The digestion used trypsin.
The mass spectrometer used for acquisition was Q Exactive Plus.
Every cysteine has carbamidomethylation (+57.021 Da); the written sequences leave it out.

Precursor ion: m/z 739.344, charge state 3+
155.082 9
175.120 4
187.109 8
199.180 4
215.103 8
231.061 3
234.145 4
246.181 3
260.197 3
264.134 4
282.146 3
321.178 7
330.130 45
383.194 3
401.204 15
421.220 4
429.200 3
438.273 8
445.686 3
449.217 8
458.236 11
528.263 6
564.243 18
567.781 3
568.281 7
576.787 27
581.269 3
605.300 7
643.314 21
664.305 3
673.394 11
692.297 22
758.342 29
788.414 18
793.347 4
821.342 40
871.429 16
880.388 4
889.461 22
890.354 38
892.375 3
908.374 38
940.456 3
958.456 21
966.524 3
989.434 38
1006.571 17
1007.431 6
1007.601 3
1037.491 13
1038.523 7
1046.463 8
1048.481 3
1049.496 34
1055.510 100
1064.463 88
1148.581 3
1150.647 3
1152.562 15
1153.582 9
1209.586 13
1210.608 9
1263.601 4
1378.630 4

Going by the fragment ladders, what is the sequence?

Given a precursor m/z of 739.344 and a charge of 3+, the neutral mass equals 2215.010 Da.

Take water plus a proton (19.018) as the start and read the y series from the C-terminus:
y2 234.145: +215.127 = perhaps K + S (order unknown)
y3 321.178: +87.033 = S
y4 458.236: +137.058 = H
y6 643.314: +185.078 = perhaps A + N, or G + Q (order unknown)
y7 758.342: +115.028 = D
y8 871.429: +113.087 = L/I
y9 958.456: +87.027 = S
y10 1055.510: +97.054 = P
y11 1152.562: +97.052 = P
y12 1209.586: +57.024 = G
From the final y ion to the whole peptide (MH+): 1006.43 = an unresolved gap

The b-ion series, read from the N-terminus, with a start of 1.007 (one proton):
b 449.217: +448.210 = an unresolved gap
b 564.243: +115.026 = D
b 692.297: +128.054 = Q
b 821.342: +129.045 = E
b 908.374: +87.032 = S
b 1007.431: +99.057 = V
b 1064.463: +57.032 = G

From these steps alone: [448.210]DQESVGPPSLD[185.078]HS[215.127]. Read L as L or I.

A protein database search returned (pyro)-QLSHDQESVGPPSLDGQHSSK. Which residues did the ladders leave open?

448.210 Da is (pyro)-QLSH, whose residues add up to 448.207.
185.078 Da is GQ, whose residues add up to 185.080.
215.127 Da is SK, whose residues add up to 215.127.
Peptide mass: 2215.014 Da (calculated).

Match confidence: 99%
Peak identities:
  1055.51 y10
  1064.46 b10
  821.34 b7
  890.35 b8-H2O
  908.37 b8
  989.43 b9-H2O
  758.34 y7
  576.79 y11^2+
  692.30 b6
  643.31 y6
  958.46 y9
  564.24 b5
  871.43 y8
  1152.56 y11
  1209.59 y12
  1037.49 y10-H2O
  458.24 y4
  155.08 int(GP)
  449.22 b4
  187.11 int(SV)
  1046.46 b10-H2O
  321.18 y3
  605.30 y12^2+
  568.28 y5-H2O
  528.26 y10^2+
  1007.43 b9
  421.22 a4
  234.15 y2
  264.13 int(PPS-H2O)
  793.35 a7
  664.31 b13-H2O^2+
  567.78 y11-H2O^2+
  940.46 y9-H2O
  282.15 int(PPS)
  445.69 b8-H2O^2+
  581.27 b11^2+